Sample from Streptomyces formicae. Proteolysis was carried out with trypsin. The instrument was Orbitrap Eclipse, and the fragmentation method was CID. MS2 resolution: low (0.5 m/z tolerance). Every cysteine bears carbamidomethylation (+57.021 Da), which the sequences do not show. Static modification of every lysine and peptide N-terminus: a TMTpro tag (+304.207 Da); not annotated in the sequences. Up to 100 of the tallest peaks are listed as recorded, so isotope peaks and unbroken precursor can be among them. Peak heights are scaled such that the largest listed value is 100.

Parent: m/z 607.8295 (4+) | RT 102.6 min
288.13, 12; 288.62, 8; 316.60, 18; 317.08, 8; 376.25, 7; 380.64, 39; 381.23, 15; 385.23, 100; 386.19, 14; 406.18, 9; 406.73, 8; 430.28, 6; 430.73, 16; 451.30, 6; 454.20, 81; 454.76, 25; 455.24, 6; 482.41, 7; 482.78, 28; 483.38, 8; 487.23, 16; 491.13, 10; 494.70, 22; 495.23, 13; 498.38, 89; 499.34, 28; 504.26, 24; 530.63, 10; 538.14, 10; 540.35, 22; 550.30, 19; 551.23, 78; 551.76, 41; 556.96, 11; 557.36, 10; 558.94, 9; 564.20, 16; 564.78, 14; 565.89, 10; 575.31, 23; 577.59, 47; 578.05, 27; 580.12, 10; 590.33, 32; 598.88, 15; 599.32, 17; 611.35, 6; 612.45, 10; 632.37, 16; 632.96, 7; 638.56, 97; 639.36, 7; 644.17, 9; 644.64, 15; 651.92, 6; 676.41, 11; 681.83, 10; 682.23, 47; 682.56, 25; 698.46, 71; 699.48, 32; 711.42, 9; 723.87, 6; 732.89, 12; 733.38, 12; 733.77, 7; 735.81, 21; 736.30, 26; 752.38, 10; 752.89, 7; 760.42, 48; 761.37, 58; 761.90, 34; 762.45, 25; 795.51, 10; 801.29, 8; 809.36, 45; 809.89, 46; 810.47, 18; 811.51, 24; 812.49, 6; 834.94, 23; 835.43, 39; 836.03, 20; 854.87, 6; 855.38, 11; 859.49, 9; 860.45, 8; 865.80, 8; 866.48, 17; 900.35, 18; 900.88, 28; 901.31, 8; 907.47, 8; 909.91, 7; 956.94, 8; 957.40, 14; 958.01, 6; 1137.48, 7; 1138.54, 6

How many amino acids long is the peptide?
19 amino acid residues.

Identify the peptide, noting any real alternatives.
AQAGQFGYNNDFLSLLPLR [secure, 99%]

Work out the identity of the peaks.
288.13 y2; 376.25 b1; 385.23 y3; 386.19 y3 iso1; 498.38 y4; 499.34 y4 iso1; 504.26 b2; 557.36 b3-H2O; 575.31 b3; 611.35 y5; 632.37 b4; 698.46 y6; 699.48 y6 iso1; 723.87 y12-H2O²⁺; 732.89 y12²⁺; 735.81 b11²⁺; 760.42 b5; 761.37 y13²⁺; 809.36 b12²⁺; 811.51 y7; 812.49 y7 iso1; 835.43 y14²⁺; 907.47 b6

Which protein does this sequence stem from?
Phosphatase (KY5_4167, A0A291QCK8), residues 151 to 169; it is shared, with other genes numbering 1.

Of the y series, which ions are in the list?
y2, y3, y4, y5, y6, y7, y12, y13 and y14.

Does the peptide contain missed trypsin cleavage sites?
Zero.

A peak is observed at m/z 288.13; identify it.
Peak at m/z 288.13, assigned y2: the last 2 residues (LR), charge 1+.